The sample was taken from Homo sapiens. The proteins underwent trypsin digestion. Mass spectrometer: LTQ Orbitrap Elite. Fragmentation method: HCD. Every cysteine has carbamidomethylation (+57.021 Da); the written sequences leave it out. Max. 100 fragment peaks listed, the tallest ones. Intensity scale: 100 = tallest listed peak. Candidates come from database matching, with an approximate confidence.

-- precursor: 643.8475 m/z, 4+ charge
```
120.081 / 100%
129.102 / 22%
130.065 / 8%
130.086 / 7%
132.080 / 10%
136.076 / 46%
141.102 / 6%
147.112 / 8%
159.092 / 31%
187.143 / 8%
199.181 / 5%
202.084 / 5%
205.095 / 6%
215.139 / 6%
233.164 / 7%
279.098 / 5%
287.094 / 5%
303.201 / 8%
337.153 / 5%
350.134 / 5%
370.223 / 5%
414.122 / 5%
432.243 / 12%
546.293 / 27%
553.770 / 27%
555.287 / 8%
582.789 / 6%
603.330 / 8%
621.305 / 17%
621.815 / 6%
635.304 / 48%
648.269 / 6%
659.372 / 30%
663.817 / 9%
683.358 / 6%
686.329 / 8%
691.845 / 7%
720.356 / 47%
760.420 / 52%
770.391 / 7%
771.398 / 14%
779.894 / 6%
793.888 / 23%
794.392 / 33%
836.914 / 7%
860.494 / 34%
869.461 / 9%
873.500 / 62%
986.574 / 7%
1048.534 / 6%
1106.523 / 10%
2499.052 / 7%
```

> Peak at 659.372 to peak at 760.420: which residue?
Observed 101.048, residue mass 101.048, matched to threonine (T).

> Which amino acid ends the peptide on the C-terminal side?
K (lysine).

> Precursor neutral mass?
A neutral mass of 2571.361 Da follows from (m/z − 1.00728) × 4.

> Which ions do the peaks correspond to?
147.11 = y1 | 303.20 = y3 | 432.24 = y4 | 546.29 = y5 | 659.37 = y6 | 760.42 = y7 | 873.50 = y8 | 986.57 = y9 | 1106.52 = b9 | 553.77 = b9++ | 635.30 = b10++ | 691.85 = b11++ | 720.36 = b12++ | 793.89 = b13++ | 129.10 = y1-H2O | 130.09 = y1-NH3 | 187.14 = internal-LT-CO | 205.10 = internal-GF | 215.14 = internal-LT | 279.10 = internal-DY | 350.13 = internal-YAD | 120.08 = F immonium | 136.08 = Y immonium | 159.09 = W immonium | 794.39 = b13++ iso1

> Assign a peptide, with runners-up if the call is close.
WKRSQAYADYIGFILTLNEGVK
Confidence: confident

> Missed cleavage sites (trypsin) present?
2, located after K2 and R3.

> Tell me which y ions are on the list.
y1, y3, y4, y5, y6, y7, y8 and y9.